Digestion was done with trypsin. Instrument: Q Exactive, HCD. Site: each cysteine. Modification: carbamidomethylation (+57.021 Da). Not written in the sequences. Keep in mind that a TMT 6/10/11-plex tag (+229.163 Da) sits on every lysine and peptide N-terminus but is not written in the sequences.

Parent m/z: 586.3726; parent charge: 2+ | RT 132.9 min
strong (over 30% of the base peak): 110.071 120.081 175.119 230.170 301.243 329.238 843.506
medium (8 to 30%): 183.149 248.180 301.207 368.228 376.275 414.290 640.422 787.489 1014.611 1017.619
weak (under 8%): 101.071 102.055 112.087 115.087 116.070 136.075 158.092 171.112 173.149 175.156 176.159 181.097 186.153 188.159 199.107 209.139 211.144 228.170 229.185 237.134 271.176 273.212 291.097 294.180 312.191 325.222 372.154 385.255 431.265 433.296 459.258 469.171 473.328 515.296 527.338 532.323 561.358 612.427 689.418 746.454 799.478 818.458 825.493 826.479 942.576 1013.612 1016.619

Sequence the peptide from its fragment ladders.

The precursor, m/z 586.3726 with charge state 2+, has neutral mass 1170.731 Da.

y series (read from the C-terminus; start 19.018, water plus a proton):
y1 175.119: +156.101 = R
y3 385.255: +210.136 = a gap consistent with L/I + P
y4 532.323: +147.068 = F
y6 746.454: +214.131 = a gap consistent with L/I + T
y7 843.506: +97.052 = P
From: last y ion; to: whole peptide (MH+); difference: 328.23 = V with the terminal +229.16

b fragments, read from the N-terminus, starting with one proton (1.007):
b1 329.238: +328.231 = V with the terminal +229.16
b3 527.338: +198.100 = a gap consistent with P + T
b4 640.422: +113.084 = L/I
b5 787.489: +147.067 = F
Interval from the last b ion to the full peptide (MH+ less H2O): 366.24 = a gap that this step does not resolve

b 527.338 plus y 746.454 differs from the neutral mass plus two protons by 101.05 = T

Result: VPTLF[gap 210.136]R, incomplete where a mass is shown. Read L as L or I.

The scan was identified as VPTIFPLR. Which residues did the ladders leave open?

210.136: PL, 210.137 by calculation
The whole peptide comes to 1170.733 Da, against 1170.731 measured.

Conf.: 99%
Matched peaks:
  230.17 intact tag
  843.51 y7
  175.12 y1
  301.24 a1
  329.24 b1
  120.08 imm(F)
  368.23 y3-NH3
  640.42 b4
  787.49 b5
  183.15 int PL-CO
  527.34 b3
  385.26 y3
  312.19 int PTI
  211.14 int PL
  199.11 int PT
  294.18 int PTI-H2O
  158.09 y1-NH3
  515.30 y4-NH3
  532.32 y4
  612.43 a4
  112.09 imm(R-NH3)
  181.10 int PT-H2O
  746.45 y6
  459.26 int PTIF
  271.18 y2-NH3
  171.11 int PT-CO
  825.49 y7-H2O
  826.48 y7-NH3